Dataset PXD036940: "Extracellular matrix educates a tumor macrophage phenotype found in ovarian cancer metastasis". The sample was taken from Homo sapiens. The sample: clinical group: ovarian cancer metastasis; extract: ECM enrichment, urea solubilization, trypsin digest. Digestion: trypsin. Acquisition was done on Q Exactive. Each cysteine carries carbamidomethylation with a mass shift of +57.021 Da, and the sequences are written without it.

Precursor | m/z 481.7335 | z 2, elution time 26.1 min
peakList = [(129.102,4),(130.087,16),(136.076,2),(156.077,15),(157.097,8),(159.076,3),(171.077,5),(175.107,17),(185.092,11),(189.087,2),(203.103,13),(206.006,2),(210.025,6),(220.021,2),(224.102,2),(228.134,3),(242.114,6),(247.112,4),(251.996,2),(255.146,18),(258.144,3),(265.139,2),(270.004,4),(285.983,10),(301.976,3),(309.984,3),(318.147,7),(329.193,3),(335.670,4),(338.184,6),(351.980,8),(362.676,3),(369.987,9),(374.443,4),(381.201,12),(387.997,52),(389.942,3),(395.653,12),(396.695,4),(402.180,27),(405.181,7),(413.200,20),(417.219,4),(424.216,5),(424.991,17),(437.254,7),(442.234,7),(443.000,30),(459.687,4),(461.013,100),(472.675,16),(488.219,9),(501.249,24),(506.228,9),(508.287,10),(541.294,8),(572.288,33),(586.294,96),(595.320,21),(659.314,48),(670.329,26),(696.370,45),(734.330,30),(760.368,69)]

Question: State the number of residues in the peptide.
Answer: 9 residues in total.

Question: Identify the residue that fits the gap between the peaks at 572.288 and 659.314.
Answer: It works out to 87.026, which fits serine (S) (residue mass 87.032).

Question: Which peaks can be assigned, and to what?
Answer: y(1) +H (156.077), y(2) +V (255.146), y(3) +M(+15.99) (402.180), y(4) +V (501.249), y(5) +A (572.288), y(6) +S (659.314), y(7) +T (760.368), b(2) +TT (203.103), y(3)-CH4SO (338.184), y(4)-CH4SO (437.254), y(5)-CH4SO (508.287), y(6)-CH4SO (595.320), y(7)-CH4SO (696.370), b(2)-H2O (185.092), a(2) (175.107), internal SAV (258.144), internal AVM(+15.99) (318.147), internal SAVM(+15.99) (405.181), internal AVM(+15.99)V (417.219)

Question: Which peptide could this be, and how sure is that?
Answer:
* TTTSAVM(+15.99)VH (very high)

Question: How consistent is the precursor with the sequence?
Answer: Compared with the calculated m/z (481.7342), the error amounts to -1.5 ppm.